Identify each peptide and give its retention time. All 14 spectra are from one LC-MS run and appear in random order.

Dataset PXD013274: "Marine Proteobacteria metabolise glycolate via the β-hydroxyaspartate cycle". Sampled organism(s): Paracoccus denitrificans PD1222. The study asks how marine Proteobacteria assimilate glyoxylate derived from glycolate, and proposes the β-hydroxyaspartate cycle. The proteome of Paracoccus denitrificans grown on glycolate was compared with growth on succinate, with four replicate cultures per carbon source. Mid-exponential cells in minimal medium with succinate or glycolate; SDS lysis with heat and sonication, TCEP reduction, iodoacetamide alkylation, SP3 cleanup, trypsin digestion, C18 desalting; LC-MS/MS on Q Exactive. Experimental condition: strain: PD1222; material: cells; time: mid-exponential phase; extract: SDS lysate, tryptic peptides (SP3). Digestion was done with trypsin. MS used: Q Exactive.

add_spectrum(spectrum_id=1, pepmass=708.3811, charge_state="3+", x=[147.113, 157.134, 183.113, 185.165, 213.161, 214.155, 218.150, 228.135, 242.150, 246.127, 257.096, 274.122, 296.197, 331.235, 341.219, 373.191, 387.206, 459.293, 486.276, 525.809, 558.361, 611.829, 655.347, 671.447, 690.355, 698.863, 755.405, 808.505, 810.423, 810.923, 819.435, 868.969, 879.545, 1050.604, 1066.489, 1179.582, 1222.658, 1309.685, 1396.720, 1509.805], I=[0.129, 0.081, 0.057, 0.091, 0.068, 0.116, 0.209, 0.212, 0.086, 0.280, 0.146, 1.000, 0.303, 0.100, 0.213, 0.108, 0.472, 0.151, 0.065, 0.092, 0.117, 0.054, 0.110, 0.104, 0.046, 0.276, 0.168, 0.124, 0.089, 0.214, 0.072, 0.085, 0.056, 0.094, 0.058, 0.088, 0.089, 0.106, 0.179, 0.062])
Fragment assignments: 147.11 (y1) | 185.17 (int. LV-CO) | 213.16 (int. LV) | 214.16 (int. QL-CO) | 218.15 (y2) | 228.14 (int. VQ) | 242.15 (int. QL) | 246.13 (a2) | 274.12 (b2) | 331.24 (y3) | 341.22 (int. LVQ) | 373.19 (int. C[+57.0215]LV) | 387.21 (b3) | 459.29 (y4) | 486.28 (b4) | 525.81 (y10++) | 558.36 (y5) | 611.83 (y12++) | 655.35 (y13++) | 671.45 (y6) | 690.36 (y14-NH3++) | 698.86 (y14++) | 755.41 (y15++) | 808.51 (y7) | 810.42 (y16-H2O++) | 810.92 (y16-NH3++) | 819.44 (y16++) | 868.97 (y17++) | 879.55 (y8) | 1050.60 (y10) | 1222.66 (y12) | 1309.69 (y13) | 1396.72 (y14) | 1509.81 (y15)
Plausible peptides:
* LC[+57.0215]LVQLSSGDGNAHLVQIAK | firm
Retention time: 78.3 min

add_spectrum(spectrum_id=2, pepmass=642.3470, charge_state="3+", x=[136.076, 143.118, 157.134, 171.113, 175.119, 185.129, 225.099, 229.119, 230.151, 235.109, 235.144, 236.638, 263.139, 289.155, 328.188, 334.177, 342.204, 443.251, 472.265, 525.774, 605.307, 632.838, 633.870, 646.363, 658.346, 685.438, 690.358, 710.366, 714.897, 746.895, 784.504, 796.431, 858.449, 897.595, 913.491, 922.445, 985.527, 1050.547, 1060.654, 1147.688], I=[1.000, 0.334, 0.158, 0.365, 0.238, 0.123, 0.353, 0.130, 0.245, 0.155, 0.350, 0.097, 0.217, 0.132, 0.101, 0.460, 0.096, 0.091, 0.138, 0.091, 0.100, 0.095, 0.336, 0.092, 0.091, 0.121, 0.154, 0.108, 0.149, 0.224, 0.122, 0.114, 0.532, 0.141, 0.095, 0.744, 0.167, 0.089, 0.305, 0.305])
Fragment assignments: 136.08 (immonium Y) | 143.12 (a2) | 157.13 (int. LA-CO) | 171.11 (b2) | 175.12 (y1) | 185.13 (int. LA) | 229.12 (int. LD) | 230.15 (int. TK) | 235.11 (int. AY) | 235.14 (int. YV-CO) | 263.14 (int. YV) | 328.19 (int. VLD) | 334.18 (b3) | 342.20 (int. LDL) | 443.25 (int. LDLT) | 525.77 (y9++) | 632.84 (y11++) | 690.36 (y12++) | 710.37 (y6) | 714.90 (y13-CH4SO++) | 746.90 (y13++) | 796.43 (y14++) | 858.45 (y8-CH4SO) | 922.45 (y8) | 1050.55 (y9)
Plausible peptides:
* VAYVLDLTKPDGM[+15.9949]FLAR | firm
Probable second peptide in the scan: HSYLVNLLGIR [z=2] - 225.10 (b2) | 685.44 (y6) | 784.50 (y7) | 897.60 (y8) | 1060.65 (y9) | 1147.69 (y10)
Retention time: 88.0 min

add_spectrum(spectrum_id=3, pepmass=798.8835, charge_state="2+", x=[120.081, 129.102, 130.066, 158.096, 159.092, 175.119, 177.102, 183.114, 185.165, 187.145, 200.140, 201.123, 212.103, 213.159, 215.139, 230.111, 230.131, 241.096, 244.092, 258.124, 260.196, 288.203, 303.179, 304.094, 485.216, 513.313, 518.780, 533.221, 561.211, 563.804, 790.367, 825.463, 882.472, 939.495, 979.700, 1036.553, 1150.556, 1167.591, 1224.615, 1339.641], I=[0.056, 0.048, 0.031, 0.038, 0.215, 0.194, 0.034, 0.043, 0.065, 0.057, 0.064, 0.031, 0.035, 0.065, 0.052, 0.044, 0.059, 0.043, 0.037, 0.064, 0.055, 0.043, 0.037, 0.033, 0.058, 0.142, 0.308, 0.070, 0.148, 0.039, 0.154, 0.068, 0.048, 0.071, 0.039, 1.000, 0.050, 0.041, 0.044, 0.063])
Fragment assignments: 159.09 (immonium W) | 175.12 (y1) | 212.10 (int. NP) | 230.13 (a2) | 244.09 (int. ADG) | 258.12 (b2) | 303.18 (y3) | 304.09 (int. DGM) | 513.31 (y5) | 518.78 (y11++) | 533.22 (a5) | 561.21 (b5) | 790.37 (parent-NH3++) | 825.46 (y8) | 882.47 (y9) | 939.50 (y10) | 1036.55 (y11) | 1150.56 (y12-NH3) | 1167.59 (y12) | 1224.62 (y13) | 1339.64 (y14)
Plausible peptides:
* WADGMPGGPTNPLGAR | firm
Retention time: 63.9 min

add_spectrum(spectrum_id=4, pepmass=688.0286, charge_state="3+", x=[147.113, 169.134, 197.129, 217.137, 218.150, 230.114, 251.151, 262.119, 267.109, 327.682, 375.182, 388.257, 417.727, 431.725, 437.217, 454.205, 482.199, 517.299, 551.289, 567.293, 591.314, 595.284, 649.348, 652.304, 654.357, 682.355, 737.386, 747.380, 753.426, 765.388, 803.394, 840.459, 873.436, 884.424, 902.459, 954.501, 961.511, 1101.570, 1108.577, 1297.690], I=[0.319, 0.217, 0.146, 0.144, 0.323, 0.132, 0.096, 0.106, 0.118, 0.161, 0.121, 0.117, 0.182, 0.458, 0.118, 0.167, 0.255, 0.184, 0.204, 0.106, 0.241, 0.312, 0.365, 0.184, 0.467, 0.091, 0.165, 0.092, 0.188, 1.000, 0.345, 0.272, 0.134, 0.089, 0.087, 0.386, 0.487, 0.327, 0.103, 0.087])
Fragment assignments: 147.11 (y1) | 169.13 (int. PV-CO) | 197.13 (int. PV) | 218.15 (y2) | 251.15 (int. HL) | 262.12 (int. FN) | 267.11 (int. EH) | 327.68 (y6++) | 388.26 (y4) | 431.73 (b9++) | 437.22 (int. EHLG) | 454.21 (a5) | 482.20 (b5) | 517.30 (y5) | 551.29 (y10++) | 567.29 (a6) | 595.28 (b6) | 649.35 (y12++) | 652.30 (b7) | 654.36 (y6) | 682.36 (parent-NH3+++) | 747.38 (b8-H2O) | 753.43 (y7) | 765.39 (b8) | 840.46 (y8) | 873.44 (b17++) | 954.50 (y9) | 961.51 (b10) | 1101.57 (y10) | 1108.58 (b11) | 1297.69 (y12)
Plausible peptides:
* GGTEHLGLPVFNSVHEAVAK | firm
Retention time: 69.3 min

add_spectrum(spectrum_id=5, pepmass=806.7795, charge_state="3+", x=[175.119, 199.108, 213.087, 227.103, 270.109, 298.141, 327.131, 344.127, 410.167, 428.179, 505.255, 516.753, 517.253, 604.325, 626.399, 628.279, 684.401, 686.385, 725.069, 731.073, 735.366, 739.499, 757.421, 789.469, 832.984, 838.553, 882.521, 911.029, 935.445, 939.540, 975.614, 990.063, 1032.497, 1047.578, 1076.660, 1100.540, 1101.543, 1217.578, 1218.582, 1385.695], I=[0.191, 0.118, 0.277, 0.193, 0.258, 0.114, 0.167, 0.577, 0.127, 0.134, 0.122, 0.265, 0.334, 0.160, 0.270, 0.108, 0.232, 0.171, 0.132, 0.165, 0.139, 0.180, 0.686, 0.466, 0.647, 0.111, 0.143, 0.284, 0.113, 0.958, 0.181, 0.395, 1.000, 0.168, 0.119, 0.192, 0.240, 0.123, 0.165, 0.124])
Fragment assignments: 175.12 (y1) | 270.11 (int. GPD) | 327.13 (int. GGPD) | 428.18 (int. PDTGG) | 626.40 (y5) | 684.40 (y12++) | 731.07 (y21+++) | 789.47 (y14++) | 832.98 (y15++) | 838.55 (y7) | 882.52 (y16++) | 911.03 (y17++) | 939.54 (y18++) | 975.61 (y8) | 990.06 (y19++) | 1047.58 (y20++) | 1076.66 (y9)
Plausible peptides:
* IGGPDTGGVSPIGPHTHVLPQLLR | firm
Probable second peptide in the scan: KAGGSATLAPMDVGQPEAMVQMAR [z=3] - 505.26 (y4) | 604.33 (y5) | 686.39 (b8) | 735.37 (y6) | 757.42 (b9) | 935.45 (y8) | 1032.50 (y9) | 1100.54 (b12) | 1217.58 (y11)
Retention time: 76.6 min

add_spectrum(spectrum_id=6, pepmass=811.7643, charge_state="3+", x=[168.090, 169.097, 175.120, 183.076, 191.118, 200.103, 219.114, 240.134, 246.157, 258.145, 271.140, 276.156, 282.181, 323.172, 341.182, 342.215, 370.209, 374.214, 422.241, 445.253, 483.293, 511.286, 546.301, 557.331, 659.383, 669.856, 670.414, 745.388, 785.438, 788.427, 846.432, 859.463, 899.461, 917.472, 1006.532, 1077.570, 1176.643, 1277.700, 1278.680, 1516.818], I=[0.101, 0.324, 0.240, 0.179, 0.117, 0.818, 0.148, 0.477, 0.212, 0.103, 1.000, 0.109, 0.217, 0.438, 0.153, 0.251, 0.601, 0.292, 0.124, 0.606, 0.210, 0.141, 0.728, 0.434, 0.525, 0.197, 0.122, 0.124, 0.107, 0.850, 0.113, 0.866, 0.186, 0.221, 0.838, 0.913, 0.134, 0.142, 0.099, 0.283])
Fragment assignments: 169.10 (int. AP) | 175.12 (y1) | 183.08 (b2-NH3) | 191.12 (int. AF-CO) | 200.10 (b2) | 219.11 (int. AF) | 240.13 (int. APA) | 246.16 (y2) | 271.14 (b3) | 341.18 (int. TAPA) | 342.22 (a4) | 370.21 (b4) | 374.21 (y3) | 445.25 (y4) | 483.29 (b5) | 511.29 (int. PAATVA) | 546.30 (y5) | 659.38 (y6) | 745.39 (b7) | 788.43 (y7) | 846.43 (b8) | 859.46 (y8) | 899.46 (b9-H2O) | 917.47 (b9) | 1006.53 (y9) | 1077.57 (y10) | 1176.64 (y11) | 1516.82 (y15)
Plausible peptides:
* AQAVIDFTAPAATVAFAELTAQAR | firm
Retention time: 131.9 min

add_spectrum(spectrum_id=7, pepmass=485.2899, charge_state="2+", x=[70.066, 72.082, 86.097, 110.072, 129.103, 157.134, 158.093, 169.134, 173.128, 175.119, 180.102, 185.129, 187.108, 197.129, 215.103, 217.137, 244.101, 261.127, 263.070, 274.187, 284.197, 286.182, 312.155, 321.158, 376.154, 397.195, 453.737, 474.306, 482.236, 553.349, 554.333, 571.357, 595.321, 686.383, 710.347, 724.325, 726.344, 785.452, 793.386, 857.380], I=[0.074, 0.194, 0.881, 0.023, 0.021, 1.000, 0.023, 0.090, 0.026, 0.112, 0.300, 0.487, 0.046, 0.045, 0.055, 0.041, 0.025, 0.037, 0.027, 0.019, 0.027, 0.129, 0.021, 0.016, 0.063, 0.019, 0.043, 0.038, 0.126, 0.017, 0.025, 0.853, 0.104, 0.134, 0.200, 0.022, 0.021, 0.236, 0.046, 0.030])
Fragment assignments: 70.07 (immonium P) | 72.08 (immonium V) | 86.10 (immonium L/I) | 157.13 (a2) | 158.09 (y1-NH3) | 175.12 (y1) | 185.13 (b2) | 187.11 (int. VD-CO) | 215.10 (int. VD) | 274.19 (y2) | 284.20 (b3) | 286.18 (y5++) | 312.16 (int. VDP) | 474.31 (y4) | 553.35 (y5-H2O) | 554.33 (y5-NH3) | 571.36 (y5) | 686.38 (y6) | 785.45 (y7)
Plausible peptides:
* AIVDPSIVR | firm
Probable second peptide in the scan: LM[+15.9949]DLGSYR [z=2] - 261.13 (b2) | 376.15 (b3) | 482.24 (y4) | 595.32 (y5) | 710.35 (y6) | 857.38 (y7)
Retention time: 49.6 min

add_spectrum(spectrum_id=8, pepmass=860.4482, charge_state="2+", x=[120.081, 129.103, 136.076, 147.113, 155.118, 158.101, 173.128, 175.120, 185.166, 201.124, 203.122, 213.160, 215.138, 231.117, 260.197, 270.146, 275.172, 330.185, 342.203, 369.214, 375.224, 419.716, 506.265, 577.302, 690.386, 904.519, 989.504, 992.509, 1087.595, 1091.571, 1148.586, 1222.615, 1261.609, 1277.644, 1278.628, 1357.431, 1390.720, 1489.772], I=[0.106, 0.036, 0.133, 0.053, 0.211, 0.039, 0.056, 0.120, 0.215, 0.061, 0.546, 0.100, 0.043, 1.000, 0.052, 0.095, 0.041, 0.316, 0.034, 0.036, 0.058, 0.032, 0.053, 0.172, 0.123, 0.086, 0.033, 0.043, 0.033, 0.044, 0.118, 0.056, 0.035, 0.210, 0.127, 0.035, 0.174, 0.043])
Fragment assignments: 129.10 (y1-H2O) | 147.11 (y1) | 185.17 (int. VI-CO) | 203.12 (a2) | 213.16 (int. VI) | 215.14 (int. TI) | 231.12 (b2) | 260.20 (y2) | 330.19 (b3) | 342.20 (int. VIE) | 375.22 (y3) | 506.27 (y4) | 577.30 (y5) | 690.39 (y6) | 904.52 (y8) | 1148.59 (y10) | 1390.72 (y12) | 1489.77 (y13)
Plausible peptides:
* VMVIEDETIIAMDLK | firm
Retention time: 107.0 min

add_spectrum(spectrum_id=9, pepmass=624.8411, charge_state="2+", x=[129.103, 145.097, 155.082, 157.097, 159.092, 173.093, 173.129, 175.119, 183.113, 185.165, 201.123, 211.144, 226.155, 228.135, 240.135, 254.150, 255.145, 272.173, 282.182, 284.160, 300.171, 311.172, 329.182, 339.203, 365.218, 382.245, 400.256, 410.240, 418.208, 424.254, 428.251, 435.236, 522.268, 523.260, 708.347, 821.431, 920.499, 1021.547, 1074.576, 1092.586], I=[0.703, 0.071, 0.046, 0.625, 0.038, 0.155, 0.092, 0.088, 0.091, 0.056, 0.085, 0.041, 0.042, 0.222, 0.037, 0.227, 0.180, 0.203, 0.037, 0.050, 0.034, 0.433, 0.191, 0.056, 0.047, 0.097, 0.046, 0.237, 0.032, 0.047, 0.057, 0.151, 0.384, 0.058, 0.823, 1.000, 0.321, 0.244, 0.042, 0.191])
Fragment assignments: 129.10 (a2) | 145.10 (int. AT-CO) | 155.08 (int. AT-H2O) | 157.10 (b2) | 159.09 (immonium W) | 173.09 (int. AT) | 173.13 (int. TV-CO) | 175.12 (y1) | 183.11 (int. TV-H2O) | 201.12 (int. TV) | 228.14 (b3) | 255.15 (y2-NH3) | 272.17 (y2) | 300.17 (int. IW) | 311.17 (b4-H2O) | 329.18 (b4) | 400.26 (a5) | 410.24 (b5-H2O) | 418.21 (y3-NH3) | 428.25 (b5) | 435.24 (y3) | 522.27 (y4) | 708.35 (y5) | 821.43 (y6) | 920.50 (y7) | 1021.55 (y8) | 1092.59 (y9)
Plausible peptides:
* GVATVIWSYPR | firm
Retention time: 76.6 min

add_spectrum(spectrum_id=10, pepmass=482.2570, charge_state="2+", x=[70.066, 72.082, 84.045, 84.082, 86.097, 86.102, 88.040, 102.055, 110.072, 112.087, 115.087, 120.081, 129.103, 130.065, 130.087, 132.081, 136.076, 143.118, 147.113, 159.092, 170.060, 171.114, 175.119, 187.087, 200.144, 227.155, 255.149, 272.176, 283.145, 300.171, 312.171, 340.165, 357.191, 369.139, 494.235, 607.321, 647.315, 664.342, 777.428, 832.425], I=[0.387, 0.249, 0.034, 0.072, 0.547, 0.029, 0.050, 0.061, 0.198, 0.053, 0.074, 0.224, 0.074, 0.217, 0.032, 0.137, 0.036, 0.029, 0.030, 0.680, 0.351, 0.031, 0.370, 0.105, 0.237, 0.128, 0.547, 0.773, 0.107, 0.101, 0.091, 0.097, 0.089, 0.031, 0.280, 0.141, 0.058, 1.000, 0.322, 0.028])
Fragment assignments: 86.10 (immonium L/I) | 88.04 (immonium D) | 112.09 (immonium R-NH3) | 120.08 (immonium F) | 143.12 (int. LG-CO) | 159.09 (immonium W) | 171.11 (int. LG) | 175.12 (y1) | 272.18 (a2) | 300.17 (b2) | 357.19 (b3) | 494.24 (y4) | 607.32 (y5) | 647.32 (y6-NH3) | 664.34 (y6) | 777.43 (y7)
Plausible peptides:
* WLGIGFDR | firm
Retention time: 80.7 min

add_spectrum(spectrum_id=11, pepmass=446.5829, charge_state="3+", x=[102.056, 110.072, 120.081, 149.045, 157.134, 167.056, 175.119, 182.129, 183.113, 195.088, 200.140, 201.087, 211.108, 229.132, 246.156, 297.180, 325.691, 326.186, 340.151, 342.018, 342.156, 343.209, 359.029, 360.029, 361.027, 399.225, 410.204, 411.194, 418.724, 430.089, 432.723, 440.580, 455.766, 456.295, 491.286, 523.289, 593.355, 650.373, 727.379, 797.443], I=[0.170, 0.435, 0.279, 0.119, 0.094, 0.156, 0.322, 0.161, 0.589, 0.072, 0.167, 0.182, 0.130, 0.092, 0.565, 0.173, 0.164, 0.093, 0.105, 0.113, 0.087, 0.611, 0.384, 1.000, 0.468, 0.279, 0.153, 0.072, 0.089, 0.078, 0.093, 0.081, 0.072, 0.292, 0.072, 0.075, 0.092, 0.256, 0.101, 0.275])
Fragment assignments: 102.06 (immonium E) | 110.07 (immonium H) | 120.08 (immonium F) | 175.12 (y1) | 195.09 (int. GH) | 200.14 (a2) | 201.09 (int. EA) | 211.11 (b2-NH3) | 229.13 (y2-NH3) | 246.16 (y2) | 297.18 (y5++) | 325.69 (y6++) | 326.19 (y3-NH3) | 340.15 (b3-NH3) | 342.16 (int. FGH) | 343.21 (y3) | 399.23 (y7++) | 410.20 (b4-H2O) | 432.72 (b8-H2O++) | 440.58 (parent-H2O+++) | 455.77 (y8++) | 456.30 (y4) | 491.29 (y9++) | 523.29 (b5-H2O) | 593.36 (y5) | 650.37 (y6) | 727.38 (b7-H2O) | 797.44 (y7)
Plausible peptides:
* QVEAIFGHLPAR | firm
Retention time: 60.4 min

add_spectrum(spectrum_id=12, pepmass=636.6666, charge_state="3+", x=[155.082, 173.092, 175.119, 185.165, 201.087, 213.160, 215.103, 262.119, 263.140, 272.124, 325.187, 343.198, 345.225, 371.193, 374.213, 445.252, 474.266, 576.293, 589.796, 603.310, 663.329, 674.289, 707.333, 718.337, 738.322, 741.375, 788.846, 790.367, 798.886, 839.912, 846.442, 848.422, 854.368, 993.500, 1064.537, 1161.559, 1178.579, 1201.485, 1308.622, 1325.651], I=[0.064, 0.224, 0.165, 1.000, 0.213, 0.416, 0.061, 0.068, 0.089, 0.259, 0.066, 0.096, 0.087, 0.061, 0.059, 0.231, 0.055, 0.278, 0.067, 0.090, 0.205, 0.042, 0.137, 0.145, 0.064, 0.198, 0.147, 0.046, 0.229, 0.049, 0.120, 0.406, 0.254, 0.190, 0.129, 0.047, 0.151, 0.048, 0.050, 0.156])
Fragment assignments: 175.12 (y1) | 185.17 (a2) | 213.16 (b2) | 215.10 (int. VD) | 262.12 (int. FN) | 272.12 (int. VDG) | 345.23 (y3) | 371.19 (int. VDGV) | 474.27 (y4) | 589.80 (y10++) | 603.31 (y5) | 663.33 (y11++) | 718.34 (y6) | 741.38 (y13++) | 790.37 (y14-NH3++) | 798.89 (y14++) | 839.91 (y15-NH3++) | 848.42 (y15++) | 993.50 (y8) | 1064.54 (y9) | 1161.56 (y10-NH3) | 1178.58 (y10) | 1308.62 (y11-NH3) | 1325.65 (y11)
Plausible peptides:
* VIVDGVFNAFKDEEGLR | firm
Retention time: 92.7 min

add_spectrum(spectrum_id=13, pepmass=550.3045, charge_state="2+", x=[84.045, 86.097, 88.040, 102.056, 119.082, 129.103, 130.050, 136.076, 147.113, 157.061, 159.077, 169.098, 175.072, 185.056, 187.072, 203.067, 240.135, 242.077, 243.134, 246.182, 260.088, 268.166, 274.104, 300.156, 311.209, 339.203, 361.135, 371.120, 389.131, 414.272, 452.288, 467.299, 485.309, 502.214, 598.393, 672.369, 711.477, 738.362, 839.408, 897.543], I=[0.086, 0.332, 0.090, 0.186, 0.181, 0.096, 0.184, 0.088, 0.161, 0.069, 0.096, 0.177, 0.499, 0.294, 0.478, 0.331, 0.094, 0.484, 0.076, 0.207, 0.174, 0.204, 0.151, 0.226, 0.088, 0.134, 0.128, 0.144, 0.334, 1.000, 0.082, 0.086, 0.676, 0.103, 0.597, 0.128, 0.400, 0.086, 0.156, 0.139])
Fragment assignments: 84.05 (immonium E-H2O) | 86.10 (immonium L/I) | 88.04 (a1) | 102.06 (immonium E) | 129.10 (y1-H2O) | 147.11 (y1) | 159.08 (int. GE-CO) | 169.10 (int. AP) | 175.07 (a2) | 185.06 (b2-H2O) | 187.07 (int. GE) | 203.07 (b2) | 240.14 (int. APA) | 242.08 (b3-H2O) | 243.13 (int. EL) | 246.18 (y2) | 260.09 (b3) | 268.17 (int. PAV) | 274.10 (int. SGE) | 300.16 (int. GEL) | 339.20 (int. APAV) | 361.14 (a4) | 371.12 (b4-H2O) | 389.13 (b4) | 414.27 (y4) | 485.31 (y5) | 502.21 (b5) | 598.39 (y6) | 711.48 (y7) | 897.54 (y9)
Plausible peptides:
* DSGELIAPAVK | firm
Retention time: 45.1 min

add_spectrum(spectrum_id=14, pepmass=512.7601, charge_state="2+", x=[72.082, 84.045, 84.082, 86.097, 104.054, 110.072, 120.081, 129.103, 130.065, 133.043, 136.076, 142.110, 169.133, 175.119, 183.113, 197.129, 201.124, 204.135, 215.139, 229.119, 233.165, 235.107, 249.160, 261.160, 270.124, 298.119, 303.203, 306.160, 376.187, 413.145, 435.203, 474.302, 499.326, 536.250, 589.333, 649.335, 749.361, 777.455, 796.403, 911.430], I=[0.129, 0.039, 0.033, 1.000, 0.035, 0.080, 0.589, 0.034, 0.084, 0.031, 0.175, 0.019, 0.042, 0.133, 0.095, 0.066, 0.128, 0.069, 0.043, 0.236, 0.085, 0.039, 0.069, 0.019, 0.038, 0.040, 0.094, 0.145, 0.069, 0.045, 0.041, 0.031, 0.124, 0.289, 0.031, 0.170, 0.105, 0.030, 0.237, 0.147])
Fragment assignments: 84.05 (immonium E-H2O) | 86.10 (immonium L/I) | 104.05 (immonium M) | 120.08 (immonium F) | 175.12 (y1) | 197.13 (int. LT-H2O) | 201.12 (a2) | 215.14 (int. LT) | 229.12 (b2) | 233.17 (int. FL-CO) | 261.16 (int. FL) | 306.16 (y2) | 376.19 (b3) | 435.20 (y3) | 536.25 (y4) | 649.34 (y5) | 796.40 (y6) | 911.43 (y7)
Plausible peptides:
* LDFLTEMR | firm
Retention time: 77.4 min